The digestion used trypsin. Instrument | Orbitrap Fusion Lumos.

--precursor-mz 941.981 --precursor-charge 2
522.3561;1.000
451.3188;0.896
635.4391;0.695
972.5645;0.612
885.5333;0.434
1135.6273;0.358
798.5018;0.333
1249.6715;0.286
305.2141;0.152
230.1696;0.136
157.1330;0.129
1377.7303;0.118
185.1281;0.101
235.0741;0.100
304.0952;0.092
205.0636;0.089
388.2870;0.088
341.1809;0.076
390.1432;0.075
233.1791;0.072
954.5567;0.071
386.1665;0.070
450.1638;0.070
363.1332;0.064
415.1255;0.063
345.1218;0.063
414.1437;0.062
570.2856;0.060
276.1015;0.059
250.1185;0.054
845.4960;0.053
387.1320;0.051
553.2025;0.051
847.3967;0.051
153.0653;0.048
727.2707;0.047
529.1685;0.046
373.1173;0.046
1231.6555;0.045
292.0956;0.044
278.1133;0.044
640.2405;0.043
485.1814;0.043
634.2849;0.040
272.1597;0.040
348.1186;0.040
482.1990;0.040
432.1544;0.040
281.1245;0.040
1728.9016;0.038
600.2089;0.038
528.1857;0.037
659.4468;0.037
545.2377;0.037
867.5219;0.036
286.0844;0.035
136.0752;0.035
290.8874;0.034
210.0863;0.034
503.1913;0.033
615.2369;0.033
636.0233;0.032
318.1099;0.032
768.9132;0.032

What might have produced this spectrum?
{"ALSSM[+15.9949]GANYSSYLAK[+304.2071]": 0.99}

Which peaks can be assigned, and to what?
136.0752 (Y immonium) | 157.1330 (a2) | 185.1281 (b2) | 205.0636 (M[+15.9949]G internal) | 235.0741 (SM[+15.9949] internal) | 250.1185 (NY-CO internal) | 272.1597 (b3) | 276.1015 (M[+15.9949]GA internal) | 278.1133 (NY internal) | 292.0956 (SM[+15.9949]G internal) | 305.2141 (cleaved tag) | 341.1809 (b4-H2O) | 363.1332 (SM[+15.9949]GA internal) | 390.1432 (M[+15.9949]GAN internal) | 451.3188 (y1) | 522.3561 (y2) | 545.2377 (b6-H2O) | 570.2856 (b7-CH4SO) | 634.2849 (b7) | 635.4391 (y3) | 798.5018 (y4) | 847.3967 (b9-CH4SO) | 867.5219 (y5-H2O) | 885.5333 (y5) | 954.5567 (y6-H2O) | 972.5645 (y6) | 1135.6273 (y7) | 1231.6555 (y8-H2O) | 1249.6715 (y8) | 1377.7303 (y10)